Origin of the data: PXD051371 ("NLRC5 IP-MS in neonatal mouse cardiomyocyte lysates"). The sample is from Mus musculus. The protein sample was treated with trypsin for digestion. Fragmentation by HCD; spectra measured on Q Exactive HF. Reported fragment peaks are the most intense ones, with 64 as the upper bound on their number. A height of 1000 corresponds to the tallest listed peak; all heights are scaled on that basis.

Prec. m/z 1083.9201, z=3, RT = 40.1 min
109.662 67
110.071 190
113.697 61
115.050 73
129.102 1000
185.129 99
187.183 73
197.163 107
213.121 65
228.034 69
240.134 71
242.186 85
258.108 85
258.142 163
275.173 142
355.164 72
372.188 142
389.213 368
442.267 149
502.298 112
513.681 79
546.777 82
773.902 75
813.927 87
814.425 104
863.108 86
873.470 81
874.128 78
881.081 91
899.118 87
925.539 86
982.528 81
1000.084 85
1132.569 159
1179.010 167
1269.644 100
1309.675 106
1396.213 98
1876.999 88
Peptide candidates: {"KLAEQELIETSERVQLLHSQNTSLINQK": "probable, 90%"}
PTMs: none
Chemical formula: C139H237N41O48
Theoretical neutral mass: 3248.7365 Da
Precursor mass error: +0.6 ppm
Share of listed intensity explained: 61%
Cleavages seen: 8 of 27
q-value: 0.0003
Precursor neutral mass: 3248.738 Da
Order not fixed by the main ion series: K1-L2, A3-E4, Q5-I8, E9-V14, Q15-L17, H18-L24, Q27-K28
Fragment ions: 275.173 = y2+, 389.213 = y3+, 502.298 = y4+, 1269.644 = y11+, 242.186 = b2+, 442.267 = b4+, 925.539 = b8+, 813.927 = b14++, 129.102 = y1-H2O+, 258.142 = y2-NH3+, 372.188 = y3-NH3+, 1396.213 = y24-NH3++, 213.121 = b4-NH3++, 982.528 = b17-NH3++, 1309.675 = b23-NH3++, 110.071 = H immonium, 814.425 = b14++ 13C